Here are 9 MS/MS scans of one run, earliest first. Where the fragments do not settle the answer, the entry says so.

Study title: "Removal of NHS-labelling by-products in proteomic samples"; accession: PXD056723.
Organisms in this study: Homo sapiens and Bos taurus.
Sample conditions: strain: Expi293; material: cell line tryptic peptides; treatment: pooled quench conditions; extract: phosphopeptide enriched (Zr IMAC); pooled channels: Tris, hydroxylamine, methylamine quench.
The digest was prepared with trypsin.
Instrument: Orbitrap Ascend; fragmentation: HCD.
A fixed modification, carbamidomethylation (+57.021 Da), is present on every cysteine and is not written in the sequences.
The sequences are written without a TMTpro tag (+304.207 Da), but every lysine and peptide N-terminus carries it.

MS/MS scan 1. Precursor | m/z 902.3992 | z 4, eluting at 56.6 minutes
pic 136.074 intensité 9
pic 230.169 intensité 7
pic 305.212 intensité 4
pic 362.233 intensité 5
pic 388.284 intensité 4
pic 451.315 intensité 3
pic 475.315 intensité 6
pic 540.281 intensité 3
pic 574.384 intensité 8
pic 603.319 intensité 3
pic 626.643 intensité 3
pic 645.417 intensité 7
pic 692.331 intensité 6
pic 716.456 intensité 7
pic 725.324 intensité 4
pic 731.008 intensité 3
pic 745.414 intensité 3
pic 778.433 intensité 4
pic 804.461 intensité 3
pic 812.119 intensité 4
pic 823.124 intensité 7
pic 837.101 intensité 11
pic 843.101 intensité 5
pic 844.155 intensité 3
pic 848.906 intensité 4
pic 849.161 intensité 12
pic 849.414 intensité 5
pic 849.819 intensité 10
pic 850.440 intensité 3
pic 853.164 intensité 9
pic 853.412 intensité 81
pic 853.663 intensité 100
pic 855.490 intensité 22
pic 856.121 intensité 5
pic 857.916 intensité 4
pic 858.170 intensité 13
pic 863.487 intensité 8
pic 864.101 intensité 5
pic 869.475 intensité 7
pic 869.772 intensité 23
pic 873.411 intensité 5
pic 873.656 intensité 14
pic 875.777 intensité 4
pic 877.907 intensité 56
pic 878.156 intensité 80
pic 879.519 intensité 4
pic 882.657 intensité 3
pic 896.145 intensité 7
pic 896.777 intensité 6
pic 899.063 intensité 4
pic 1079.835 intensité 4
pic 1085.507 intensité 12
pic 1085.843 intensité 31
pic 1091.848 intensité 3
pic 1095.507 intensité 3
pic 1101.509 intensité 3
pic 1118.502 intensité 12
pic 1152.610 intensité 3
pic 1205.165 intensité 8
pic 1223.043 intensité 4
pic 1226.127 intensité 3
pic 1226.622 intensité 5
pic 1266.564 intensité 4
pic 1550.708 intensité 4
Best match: GLVAAYSGES(ph)DS(ph)EEEQERGGPEREEK (medium); else GLVAAYS(ph)GESDS(ph)EEEQERGGPEREEK (very low)
Same sequence; the site is what is uncertain.
Fragment annotation (top candidate): immonium Y at 136.074; whole tag at 305.212; b1 at 362.233; y1 at 451.315; b2 at 475.315; y11^3+ at 540.281; b3 at 574.384; y8^2+ at 603.319; b4 at 645.417; b5 at 716.456; precursor-H3PO4^4+ at 877.907; precursor-H3PO4^4+ isotope at 878.156; b6 at 879.519; y16-H3PO4^2+ at 1095.507; b9 at 1152.610

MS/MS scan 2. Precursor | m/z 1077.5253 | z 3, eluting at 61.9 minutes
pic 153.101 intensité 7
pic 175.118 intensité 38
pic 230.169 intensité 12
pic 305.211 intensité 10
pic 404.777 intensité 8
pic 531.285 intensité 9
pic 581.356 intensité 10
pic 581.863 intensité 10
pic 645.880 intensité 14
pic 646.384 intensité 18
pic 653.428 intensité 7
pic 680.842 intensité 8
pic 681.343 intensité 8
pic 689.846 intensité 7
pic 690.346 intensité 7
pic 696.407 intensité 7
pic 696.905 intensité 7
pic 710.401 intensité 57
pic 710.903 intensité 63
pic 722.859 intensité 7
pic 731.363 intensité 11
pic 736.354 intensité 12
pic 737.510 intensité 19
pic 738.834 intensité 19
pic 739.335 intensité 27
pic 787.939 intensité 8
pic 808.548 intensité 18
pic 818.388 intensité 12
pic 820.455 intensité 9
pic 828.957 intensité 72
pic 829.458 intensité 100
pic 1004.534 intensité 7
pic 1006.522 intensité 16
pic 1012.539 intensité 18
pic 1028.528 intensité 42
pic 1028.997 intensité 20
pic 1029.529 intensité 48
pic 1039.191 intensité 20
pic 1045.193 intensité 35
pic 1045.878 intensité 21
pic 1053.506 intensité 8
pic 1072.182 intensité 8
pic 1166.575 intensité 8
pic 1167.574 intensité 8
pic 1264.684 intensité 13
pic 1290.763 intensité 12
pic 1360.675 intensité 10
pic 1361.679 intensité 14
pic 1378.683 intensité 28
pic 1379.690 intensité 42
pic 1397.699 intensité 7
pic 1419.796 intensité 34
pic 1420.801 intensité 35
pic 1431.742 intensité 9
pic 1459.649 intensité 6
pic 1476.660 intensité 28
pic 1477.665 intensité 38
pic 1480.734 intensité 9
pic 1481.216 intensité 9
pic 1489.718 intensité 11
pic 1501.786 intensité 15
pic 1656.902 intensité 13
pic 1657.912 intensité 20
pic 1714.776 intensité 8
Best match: KAPAGQEEPGT(ph)PPSS(ph)PLSAEQLDR (medium); else KAPAGQEEPGT(ph)PPS(ph)SPLSAEQLDR (very low)
Same sequence; the site is what is uncertain.
Protein's organism: Homo sapiens
Fragment annotation (top candidate): y1 at 175.118; whole tag at 305.211; b2^2+ at 404.777; y4 at 531.285; b6^2+ at 581.356; b7^2+ at 645.880; b7^2+ isotope at 646.384; y13-H3PO4^2+ at 689.846; y13-H3PO4^2+ isotope at 690.346; b8^2+ at 710.401; b8^2+ isotope at 710.903; y6 at 731.363; b1 at 737.510; y13^2+ at 738.834; y13^2+ isotope at 739.335; b2 at 808.548; y7 at 818.388; b11-H3PO4^2+ at 828.957; b11-H3PO4^2+ isotope at 829.458; y9 at 1028.528; y9 isotope at 1029.529; b7 at 1290.763; y13-H3PO4 at 1378.683; y13-H3PO4 isotope at 1379.690; b8 at 1419.796; b8 isotope at 1420.801; y13 at 1476.660; y13 isotope at 1477.665; b11-H3PO4 at 1656.902; b11-H3PO4 isotope at 1657.912

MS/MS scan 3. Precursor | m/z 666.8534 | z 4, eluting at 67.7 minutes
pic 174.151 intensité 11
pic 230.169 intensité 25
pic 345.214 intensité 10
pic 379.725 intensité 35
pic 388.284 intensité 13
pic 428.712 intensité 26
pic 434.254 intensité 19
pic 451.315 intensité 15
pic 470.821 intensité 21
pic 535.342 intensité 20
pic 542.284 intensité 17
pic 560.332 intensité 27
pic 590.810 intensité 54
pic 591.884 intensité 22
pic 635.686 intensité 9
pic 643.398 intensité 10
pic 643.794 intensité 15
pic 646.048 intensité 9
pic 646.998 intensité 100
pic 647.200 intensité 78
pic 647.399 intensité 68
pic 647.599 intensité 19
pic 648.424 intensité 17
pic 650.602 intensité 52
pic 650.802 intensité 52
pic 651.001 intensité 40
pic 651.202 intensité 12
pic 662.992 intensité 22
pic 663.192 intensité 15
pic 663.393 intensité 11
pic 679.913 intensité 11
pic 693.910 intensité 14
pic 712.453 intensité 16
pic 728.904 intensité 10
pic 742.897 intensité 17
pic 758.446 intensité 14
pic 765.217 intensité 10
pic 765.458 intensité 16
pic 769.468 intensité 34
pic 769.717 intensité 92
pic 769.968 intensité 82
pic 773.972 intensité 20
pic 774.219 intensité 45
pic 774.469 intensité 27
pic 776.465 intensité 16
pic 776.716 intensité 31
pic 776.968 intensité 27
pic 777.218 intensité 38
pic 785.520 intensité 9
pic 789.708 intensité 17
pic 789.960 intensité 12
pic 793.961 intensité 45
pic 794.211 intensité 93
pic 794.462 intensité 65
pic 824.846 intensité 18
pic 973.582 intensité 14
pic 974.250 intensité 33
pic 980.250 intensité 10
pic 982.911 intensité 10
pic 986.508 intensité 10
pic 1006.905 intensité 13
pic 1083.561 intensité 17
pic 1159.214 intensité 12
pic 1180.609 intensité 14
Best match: TPKDS(ph)PGIPPSAGAHQLFR (low); else T(ph)PKDSPGIPPSAGAHQLFR (very low)
Same sequence; the site is what is uncertain.
Fragment annotation (top candidate): y10^2+ at 542.284; b5-H3PO4^2+ at 560.332; y11^2+ at 590.810; b8-H3PO4^2+ at 693.910; b8^2+ at 742.897; y9 at 986.508; y10 at 1083.561; y11 at 1180.609

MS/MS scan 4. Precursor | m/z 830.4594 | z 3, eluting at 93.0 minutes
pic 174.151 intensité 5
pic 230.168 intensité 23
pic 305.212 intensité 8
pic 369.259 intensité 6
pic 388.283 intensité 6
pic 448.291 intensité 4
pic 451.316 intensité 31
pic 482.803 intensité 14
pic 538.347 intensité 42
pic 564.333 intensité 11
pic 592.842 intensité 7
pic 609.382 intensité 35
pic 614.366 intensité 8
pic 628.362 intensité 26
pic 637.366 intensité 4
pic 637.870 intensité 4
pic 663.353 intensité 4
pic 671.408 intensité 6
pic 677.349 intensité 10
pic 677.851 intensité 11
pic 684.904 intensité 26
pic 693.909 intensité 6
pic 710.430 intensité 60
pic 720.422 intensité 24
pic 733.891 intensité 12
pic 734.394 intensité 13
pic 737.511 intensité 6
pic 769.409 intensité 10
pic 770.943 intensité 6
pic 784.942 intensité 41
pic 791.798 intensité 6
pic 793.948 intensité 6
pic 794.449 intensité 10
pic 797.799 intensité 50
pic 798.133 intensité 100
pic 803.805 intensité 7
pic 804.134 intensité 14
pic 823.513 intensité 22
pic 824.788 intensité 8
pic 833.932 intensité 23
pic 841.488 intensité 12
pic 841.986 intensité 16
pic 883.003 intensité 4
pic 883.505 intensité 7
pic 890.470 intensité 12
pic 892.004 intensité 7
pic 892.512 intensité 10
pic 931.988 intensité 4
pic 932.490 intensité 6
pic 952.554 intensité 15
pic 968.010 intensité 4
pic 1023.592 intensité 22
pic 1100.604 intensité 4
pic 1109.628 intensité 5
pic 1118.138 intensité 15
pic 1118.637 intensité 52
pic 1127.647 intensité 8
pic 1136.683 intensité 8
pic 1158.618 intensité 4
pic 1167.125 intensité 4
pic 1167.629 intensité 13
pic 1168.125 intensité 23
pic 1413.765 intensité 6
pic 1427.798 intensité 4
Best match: KTGS(ph)YGALAEITASK (high)
PTMs: phosphorylation on S4
Formula: C89[13C]21H185N20[15N]6O35P
Calculated monoisotopic mass: 2488.3760 Da
Fragment annotation: whole tag at 305.212; b1^2+ at 369.259; b3^2+ at 448.291; y1 at 451.316; b4-H3PO4^2+ at 482.803; y2 at 538.347; b5-H3PO4^2+ at 564.333; b6-H3PO4^2+ at 592.842; y3 at 609.382; b7-H3PO4^2+ at 628.362; b7^2+ at 677.349; b7^2+ isotope at 677.851; b8-H3PO4^2+ at 684.904; y4 at 710.430; b9-H3PO4^2+ at 720.422; b8^2+ at 733.891; b8^2+ isotope at 734.394; b1 at 737.511; b9^2+ at 769.409; b10-H3PO4^2+ at 784.942; precursor-H3PO4^3+ at 797.799; precursor-H3PO4^3+ isotope at 798.133; y5 at 823.513; precursor-NH3^3+ at 824.788; b10^2+ at 833.932; b11-H3PO4^2+ at 841.488; b11-H3PO4^2+ isotope at 841.986; b11^2+ at 890.470; b12-H3PO4^2+ at 892.004; b12-H3PO4^2+ isotope at 892.512; b12-H2O^2+ at 931.988; b12-NH3^2+ at 932.490; y6 at 952.554; y7 at 1023.592; y8 at 1136.683; y11 at 1427.798

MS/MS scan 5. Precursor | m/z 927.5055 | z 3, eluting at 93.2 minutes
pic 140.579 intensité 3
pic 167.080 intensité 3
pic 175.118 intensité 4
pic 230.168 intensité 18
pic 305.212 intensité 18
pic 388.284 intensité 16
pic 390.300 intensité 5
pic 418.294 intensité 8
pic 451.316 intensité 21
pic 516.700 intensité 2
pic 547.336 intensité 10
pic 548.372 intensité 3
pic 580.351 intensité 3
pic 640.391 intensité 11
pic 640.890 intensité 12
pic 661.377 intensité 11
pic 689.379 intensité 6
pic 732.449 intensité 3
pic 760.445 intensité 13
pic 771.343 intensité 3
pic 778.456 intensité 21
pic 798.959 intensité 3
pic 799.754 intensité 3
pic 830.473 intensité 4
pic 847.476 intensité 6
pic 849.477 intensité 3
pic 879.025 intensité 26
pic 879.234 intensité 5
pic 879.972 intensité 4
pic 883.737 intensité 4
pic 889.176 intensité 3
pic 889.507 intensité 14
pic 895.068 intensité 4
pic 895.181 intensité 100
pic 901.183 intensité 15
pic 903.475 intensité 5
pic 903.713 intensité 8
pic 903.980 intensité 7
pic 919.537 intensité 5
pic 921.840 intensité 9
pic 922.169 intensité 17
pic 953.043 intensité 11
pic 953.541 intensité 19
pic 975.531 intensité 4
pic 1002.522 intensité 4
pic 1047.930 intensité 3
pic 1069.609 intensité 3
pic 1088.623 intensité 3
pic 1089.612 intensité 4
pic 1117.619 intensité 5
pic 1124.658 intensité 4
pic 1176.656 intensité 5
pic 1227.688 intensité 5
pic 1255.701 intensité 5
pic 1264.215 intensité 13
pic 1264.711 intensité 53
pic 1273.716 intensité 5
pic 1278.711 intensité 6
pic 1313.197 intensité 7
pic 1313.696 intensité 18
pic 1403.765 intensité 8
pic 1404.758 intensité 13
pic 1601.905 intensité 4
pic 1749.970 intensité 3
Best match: LENVSQLSLDKS(ph)PTEK (high)
PTMs: phosphorylation on S12
Formula: C100[13C]21H206N23[15N]6O41P
Calculated monoisotopic mass: 2779.5190 Da
Protein's organism: Homo sapiens
Fragment annotation: whole tag at 305.212; a1 at 390.300; b1 at 418.294; y1 at 451.316; b2 at 547.336; y2 at 580.351; y6-H3PO4^2+ at 640.391; y6-H3PO4^2+ isotope at 640.890; b3 at 661.377; y6^2+ at 689.379; a4 at 732.449; b4 at 760.445; y4 at 778.456; b5 at 847.476; b12-H3PO4^2+ at 953.043; b12-H3PO4^2+ isotope at 953.541; b6 at 975.531; y12-NH3^2+ at 1002.522; b7 at 1088.623; b10 at 1403.765; b10 isotope at 1404.758

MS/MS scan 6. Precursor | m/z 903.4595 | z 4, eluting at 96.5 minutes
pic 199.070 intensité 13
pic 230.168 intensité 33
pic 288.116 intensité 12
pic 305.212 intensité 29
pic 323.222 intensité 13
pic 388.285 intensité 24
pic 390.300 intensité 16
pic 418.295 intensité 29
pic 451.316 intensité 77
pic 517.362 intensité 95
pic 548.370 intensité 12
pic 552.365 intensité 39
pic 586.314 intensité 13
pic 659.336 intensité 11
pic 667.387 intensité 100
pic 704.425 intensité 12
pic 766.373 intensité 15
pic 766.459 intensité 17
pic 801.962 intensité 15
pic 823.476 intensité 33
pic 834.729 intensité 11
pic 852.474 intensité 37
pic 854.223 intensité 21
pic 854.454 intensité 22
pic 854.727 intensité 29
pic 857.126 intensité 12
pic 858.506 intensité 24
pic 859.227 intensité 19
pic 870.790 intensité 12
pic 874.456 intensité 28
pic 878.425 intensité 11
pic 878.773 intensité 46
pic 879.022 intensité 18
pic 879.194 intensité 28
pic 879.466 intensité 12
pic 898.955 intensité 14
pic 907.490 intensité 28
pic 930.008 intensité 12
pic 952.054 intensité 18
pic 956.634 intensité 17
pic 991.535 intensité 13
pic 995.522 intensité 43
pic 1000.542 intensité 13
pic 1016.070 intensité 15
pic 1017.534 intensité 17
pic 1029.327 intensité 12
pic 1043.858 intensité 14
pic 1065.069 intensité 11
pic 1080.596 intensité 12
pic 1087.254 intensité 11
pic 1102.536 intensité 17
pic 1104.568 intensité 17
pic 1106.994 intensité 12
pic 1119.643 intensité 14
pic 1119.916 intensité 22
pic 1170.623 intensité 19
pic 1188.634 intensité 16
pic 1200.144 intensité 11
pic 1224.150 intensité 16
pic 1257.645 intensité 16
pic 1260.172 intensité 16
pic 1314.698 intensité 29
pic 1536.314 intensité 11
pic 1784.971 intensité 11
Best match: LVPS(ph)QEETKLSVEESEAAGDGVDTK (fairly high); else LVPSQEET(ph)KLSVEESEAAGDGVDTK (very low)
Same sequence; the site is what is uncertain.
PTMs: phosphorylation on S4
Formula: C133[13C]21H256N31[15N]6O58P
Calculated monoisotopic mass: 3609.8484 Da
Protein's organism: Homo sapiens
Fragment annotation (top candidate): internal SEA at 288.116; whole tag at 305.212; a1 at 390.300; b1 at 418.295; y1 at 451.316; b2 at 517.362; y2 at 552.365; y3 at 667.387; y4 at 766.459; b9-H3PO4^2+ at 801.962; y5 at 823.476; b10-H3PO4^2+ at 858.506; precursor-H2O^4+ at 898.955; b10^2+ at 907.490; b12-H2O^2+ at 991.535; y7 at 995.522; b12^2+ at 1000.542; b13-H3PO4^2+ at 1016.070; b13^2+ at 1065.069; b14-H3PO4^2+ at 1080.596; b8-H3PO4 at 1170.623; b16-H3PO4^2+ at 1188.634; b17-H3PO4^2+ at 1224.150

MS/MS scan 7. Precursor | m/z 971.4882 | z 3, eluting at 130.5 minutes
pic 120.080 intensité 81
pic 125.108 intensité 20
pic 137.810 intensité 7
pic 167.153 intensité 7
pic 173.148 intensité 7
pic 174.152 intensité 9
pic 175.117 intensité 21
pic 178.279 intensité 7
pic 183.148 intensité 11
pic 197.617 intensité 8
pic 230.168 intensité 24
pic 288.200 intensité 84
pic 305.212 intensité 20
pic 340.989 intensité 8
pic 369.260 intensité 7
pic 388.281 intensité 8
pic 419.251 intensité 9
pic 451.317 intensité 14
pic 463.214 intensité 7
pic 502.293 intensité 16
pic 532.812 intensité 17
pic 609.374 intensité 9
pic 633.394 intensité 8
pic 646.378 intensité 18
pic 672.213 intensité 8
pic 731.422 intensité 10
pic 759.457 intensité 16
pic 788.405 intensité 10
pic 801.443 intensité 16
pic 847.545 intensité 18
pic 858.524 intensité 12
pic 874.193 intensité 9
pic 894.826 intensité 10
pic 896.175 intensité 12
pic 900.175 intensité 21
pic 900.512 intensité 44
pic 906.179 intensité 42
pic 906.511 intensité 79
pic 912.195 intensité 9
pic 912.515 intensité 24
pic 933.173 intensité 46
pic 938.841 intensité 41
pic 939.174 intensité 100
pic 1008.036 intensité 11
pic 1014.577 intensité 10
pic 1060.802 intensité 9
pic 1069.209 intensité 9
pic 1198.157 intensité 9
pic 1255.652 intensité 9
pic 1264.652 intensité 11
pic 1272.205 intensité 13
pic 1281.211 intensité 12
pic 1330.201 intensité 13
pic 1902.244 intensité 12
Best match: NLNLVS(ph)STAS(ph)IKDLADVDLR (very low); else NLNLVSS(ph)TAS(ph)IKDLADVDLR (very low); else NLNLVS(ph)ST(ph)ASIKDLADVDLR (very low); else NLNLVS(ph)S(ph)TASIKDLADVDLR (very low)
Same sequence; the site is what is uncertain.
Fragment annotation (top candidate): y1 at 175.117; y2 at 288.200; whole tag at 305.212; b1 at 419.251; y4 at 502.293; b3 at 646.378; y10^2+ at 731.422; b4 at 759.457; y7 at 801.443; b5 at 858.524; precursor-H3PO4^3+ at 938.841; precursor-H3PO4^3+ isotope at 939.174; b7-H3PO4 at 1014.577; b17^2+ at 1255.652

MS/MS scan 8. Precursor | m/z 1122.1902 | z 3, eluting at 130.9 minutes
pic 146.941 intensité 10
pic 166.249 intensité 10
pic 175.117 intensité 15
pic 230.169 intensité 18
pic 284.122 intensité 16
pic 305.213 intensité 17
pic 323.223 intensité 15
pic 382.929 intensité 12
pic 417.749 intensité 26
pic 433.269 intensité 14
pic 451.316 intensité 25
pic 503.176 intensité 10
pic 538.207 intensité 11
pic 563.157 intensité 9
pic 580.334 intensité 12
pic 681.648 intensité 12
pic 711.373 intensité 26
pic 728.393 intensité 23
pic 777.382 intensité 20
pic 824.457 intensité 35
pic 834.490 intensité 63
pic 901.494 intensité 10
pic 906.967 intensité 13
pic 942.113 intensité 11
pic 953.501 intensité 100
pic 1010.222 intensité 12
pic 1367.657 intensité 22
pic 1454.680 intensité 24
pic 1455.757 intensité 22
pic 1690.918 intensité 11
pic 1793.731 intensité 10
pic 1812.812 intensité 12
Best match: GAFMLEPEGMSPMEPAGVS(ph)PMPGTQK (fairly high)
PTMs: phosphorylation on S19
Formula: C131[13C]14H233N30[15N]4O46PS4
Calculated monoisotopic mass: 3363.5910 Da
Protein's organism: Homo sapiens
Fragment annotation: internal PEG at 284.122; whole tag at 305.213; y5^2+ at 417.749; b2 at 433.269; y1 at 451.316; b3 at 580.334; b4 at 711.373; y12-H3PO4^2+ at 728.393; y12^2+ at 777.382; b5 at 824.457; y5 at 834.490; y15-H3PO4^2+ at 906.967; b6 at 953.501; b10 at 1367.657; b11 at 1454.680

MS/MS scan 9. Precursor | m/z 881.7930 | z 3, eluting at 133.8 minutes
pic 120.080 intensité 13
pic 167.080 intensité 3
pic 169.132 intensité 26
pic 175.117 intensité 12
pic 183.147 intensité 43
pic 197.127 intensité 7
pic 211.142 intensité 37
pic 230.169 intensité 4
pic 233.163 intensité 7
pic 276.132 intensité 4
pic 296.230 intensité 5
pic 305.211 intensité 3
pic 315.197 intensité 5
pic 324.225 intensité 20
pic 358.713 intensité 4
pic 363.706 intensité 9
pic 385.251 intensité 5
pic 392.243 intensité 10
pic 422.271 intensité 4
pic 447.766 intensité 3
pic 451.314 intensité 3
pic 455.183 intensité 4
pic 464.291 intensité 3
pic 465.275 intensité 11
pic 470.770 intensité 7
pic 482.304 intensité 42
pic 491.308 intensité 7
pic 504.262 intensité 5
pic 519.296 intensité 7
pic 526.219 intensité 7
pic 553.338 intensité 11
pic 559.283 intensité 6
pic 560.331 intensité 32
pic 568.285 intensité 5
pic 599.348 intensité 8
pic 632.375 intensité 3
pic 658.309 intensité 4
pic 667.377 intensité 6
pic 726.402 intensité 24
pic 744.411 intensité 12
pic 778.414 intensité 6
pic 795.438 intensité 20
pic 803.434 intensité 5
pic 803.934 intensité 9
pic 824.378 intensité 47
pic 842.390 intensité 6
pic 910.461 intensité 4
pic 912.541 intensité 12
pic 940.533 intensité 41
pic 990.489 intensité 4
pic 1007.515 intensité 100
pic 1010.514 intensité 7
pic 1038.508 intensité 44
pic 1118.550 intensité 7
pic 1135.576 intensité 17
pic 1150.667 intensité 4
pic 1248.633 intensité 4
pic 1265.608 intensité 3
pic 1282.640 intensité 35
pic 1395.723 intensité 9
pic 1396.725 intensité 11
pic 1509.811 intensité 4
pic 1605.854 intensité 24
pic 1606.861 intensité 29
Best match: SVS(ph)PSPVPLLFQPDQNAPPIR (high)
PTMs: phosphorylation on S3
Formula: C111[13C]7H189N28[15N]2O36P
Calculated monoisotopic mass: 2642.3794 Da
Fragment annotation: immonium F at 120.080; internal PV-CO at 169.132; y1 at 175.117; internal PL-CO at 183.147; internal PV at 197.127; internal PL at 211.142; internal FQ at 276.132; whole tag at 305.211; internal PLL at 324.225; y3 at 385.251; b1 at 392.243; internal PDQN at 455.183; y4-H2O at 464.291; y4-NH3 at 465.275; y4 at 482.304; b2 at 491.308; y9^2+ at 504.262; internal PDQNA at 526.219; y5 at 553.338; y10-H2O^2+ at 559.283; b3-H3PO4 at 560.331; y10^2+ at 568.285; internal PLLFQ at 599.348; b3 at 658.309; y6 at 667.377; b5-H3PO4 at 744.411; y7-NH3 at 778.414; y7 at 795.438; y14^2+ at 803.434; y14^2+ isotope at 803.934; b5-H2O at 824.378; b5 at 842.390; y8 at 910.461; b7-H3PO4 at 940.533; y9-NH3 at 990.489; y9 at 1007.515; a7 at 1010.514; b7 at 1038.508; y10-NH3 at 1118.550; b9-H3PO4 at 1150.667; b9 at 1248.633; y11-NH3 at 1265.608; y11 at 1282.640; y12 at 1395.723; y12 isotope at 1396.725; y14 at 1605.854; y14 isotope at 1606.861